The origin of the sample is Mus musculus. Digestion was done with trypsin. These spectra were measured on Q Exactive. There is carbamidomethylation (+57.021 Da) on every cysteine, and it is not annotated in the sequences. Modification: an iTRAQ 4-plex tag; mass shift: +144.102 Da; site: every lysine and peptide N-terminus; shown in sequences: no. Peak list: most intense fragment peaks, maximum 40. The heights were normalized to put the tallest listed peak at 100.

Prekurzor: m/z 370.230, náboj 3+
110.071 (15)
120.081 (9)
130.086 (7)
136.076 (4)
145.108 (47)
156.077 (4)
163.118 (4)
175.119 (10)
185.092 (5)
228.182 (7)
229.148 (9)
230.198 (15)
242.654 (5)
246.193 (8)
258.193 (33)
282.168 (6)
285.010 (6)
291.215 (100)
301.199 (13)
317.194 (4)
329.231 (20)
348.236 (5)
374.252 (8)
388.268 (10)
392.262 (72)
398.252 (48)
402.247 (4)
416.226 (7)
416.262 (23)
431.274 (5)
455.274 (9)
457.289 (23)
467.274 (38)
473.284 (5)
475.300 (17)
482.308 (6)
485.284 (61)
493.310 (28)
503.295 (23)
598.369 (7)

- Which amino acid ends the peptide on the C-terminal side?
  That is lysine (K).

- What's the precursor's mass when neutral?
  1107.668 Da, calculated as (m/z − 1.00728) × 3.

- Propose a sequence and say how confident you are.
  - LASSLTTK (confidence 99%)

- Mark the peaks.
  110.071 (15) ?
120.081 (9) ?
130.086 (7) ?
136.076 (4) ?
145.108 (47) intact tag
156.077 (4) ?
163.118 (4) ?
175.119 (10) ?
185.092 (5) ?
228.182 (7) ?
229.148 (9) ?
230.198 (15) a1
242.654 (5) ?
246.193 (8) ?
258.193 (33) b1
282.168 (6) ?
285.010 (6) ?
291.215 (100) y1
301.199 (13) ?
317.194 (4) ?
329.231 (20) b2
348.236 (5) ?
374.252 (8) y2-H2O
388.268 (10) a3
392.262 (72) y2
398.252 (48) b3-H2O
402.247 (4) ?
416.226 (7) ?
416.262 (23) b3
431.274 (5) ?
455.274 (9) ?
457.289 (23) ?
467.274 (38) ?
473.284 (5) ?
475.300 (17) y3-H2O
482.308 (6) ?
485.284 (61) b4-H2O
493.310 (28) y3
503.295 (23) b4
598.369 (7) b5-H2O

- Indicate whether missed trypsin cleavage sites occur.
  None were missed.

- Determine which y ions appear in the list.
  y1, y2 and y3.

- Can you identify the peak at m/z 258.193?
  At m/z 258.193 the ion is b1, which denotes the first residue (L), charge 1+.

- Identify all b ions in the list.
  b1, b2, b3 and b4.